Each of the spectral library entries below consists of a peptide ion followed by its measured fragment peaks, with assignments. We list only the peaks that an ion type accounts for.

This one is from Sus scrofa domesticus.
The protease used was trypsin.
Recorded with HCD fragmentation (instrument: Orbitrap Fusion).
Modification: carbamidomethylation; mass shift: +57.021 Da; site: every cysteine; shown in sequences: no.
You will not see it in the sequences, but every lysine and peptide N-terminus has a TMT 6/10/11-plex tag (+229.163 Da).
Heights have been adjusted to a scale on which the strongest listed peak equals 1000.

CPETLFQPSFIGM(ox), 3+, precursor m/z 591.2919
977.50: I = 124 (b6)
830.43: I = 443 (b5)
802.43: I = 126 (a5)
717.34: I = 590 (b4)
699.33: I = 287 (b4-H2O)
616.29: I = 266 (b3)
390.20: I = 503 (b1)
362.21: I = 124 (a1)
332.16: I = 231 (int PSF)
314.15: I = 221 (int PSF-H2O)
230.17: I = 749 (whole tag)
223.07: I = 320 (y2)
166.05: I = 197 (y1)
159.08: I = 289 (y2-CH4SO)
120.08: I = 1000 (imm F)
104.05: I = 461 (imm M)
102.05: I = 141 (imm E)
Estimated probability: 99%

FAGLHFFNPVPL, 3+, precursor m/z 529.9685
902.51: I = 35 (b6)
755.44: I = 238 (b5)
727.44: I = 68 (a5)
630.84: I = 33 (b9 2+)
618.38: I = 897 (b4)
590.38: I = 154 (a4)
582.31: I = 187 (b8 2+)
525.29: I = 89 (b7 2+)
505.30: I = 181 (b3)
451.76: I = 356 (b6 2+)
448.27: I = 38 (b2)
409.19: I = 32 (int FFN)
378.22: I = 1000 (b5 2+)
377.24: I = 30 (b1)
295.14: I = 41 (int FF)
285.13: I = 29 (int HF)
267.15: I = 56 (int FF-CO)
262.12: I = 30 (int FN)
230.17: I = 94 (whole tag)
229.15: I = 821 (y2)
120.08: I = 192 (imm F)
110.07: I = 513 (imm H)
Estimated probability: 99%

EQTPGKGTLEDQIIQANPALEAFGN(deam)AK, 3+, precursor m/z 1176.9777
1361.73: I = 97 (y11)
1247.68: I = 299 (y10)
1141.62: I = 188 (b17 2+)
1084.60: I = 112 (b16 2+)
1079.59: I = 174 (y8)
1049.08: I = 304 (b15 2+)
985.05: I = 354 (b14 2+)
966.51: I = 243 (y7)
929.01: I = 750 (b13 2+ isotope)
928.51: I = 535 (b13 2+)
871.97: I = 1000 (b12 2+)
863.46: I = 87 (b12-NH3 2+)
837.47: I = 268 (y6)
807.94: I = 755 (b11 2+)
799.43: I = 100 (b11-NH3 2+)
766.43: I = 274 (y5)
750.43: I = 149 (b10 2+)
619.36: I = 303 (y4)
588.32: I = 222 (b3)
562.34: I = 107 (y3)
487.27: I = 182 (b2)
447.31: I = 749 (y2)
376.28: I = 470 (y1)
359.21: I = 234 (b1)
230.17: I = 647 (whole tag)
Estimated probability: 99%

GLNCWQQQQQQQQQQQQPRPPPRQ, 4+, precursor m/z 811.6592
1116.55: I = 169 (b7)
1001.01: I = 479 (y16 2+ isotope)
1000.51: I = 271 (y16 2+)
992.00: I = 194 (y16-NH3 2+)
988.49: I = 452 (b6)
936.48: I = 415 (y15 2+)
927.98: I = 245 (y15-NH3 2+)
872.96: I = 430 (y14 2+ isotope)
872.45: I = 367 (y14 2+)
864.44: I = 257 (y14-NH3 2+ isotope)
863.94: I = 203 (y14-NH3 2+)
860.43: I = 466 (b5)
832.43: I = 256 (a5)
808.93: I = 298 (y13 2+ isotope)
808.43: I = 276 (y13 2+)
744.40: I = 255 (y12 2+)
735.89: I = 176 (y12-NH3 2+)
680.37: I = 157 (y11 2+)
674.35: I = 1000 (b4)
646.36: I = 353 (a4)
616.34: I = 161 (y10 2+)
514.32: I = 467 (b3)
400.28: I = 240 (b2)
385.18: I = 166 (int QQQ)
257.12: I = 355 (int QQ)
159.09: I = 856 (imm W)
101.07: I = 158 (imm Q)
Estimated probability: 99%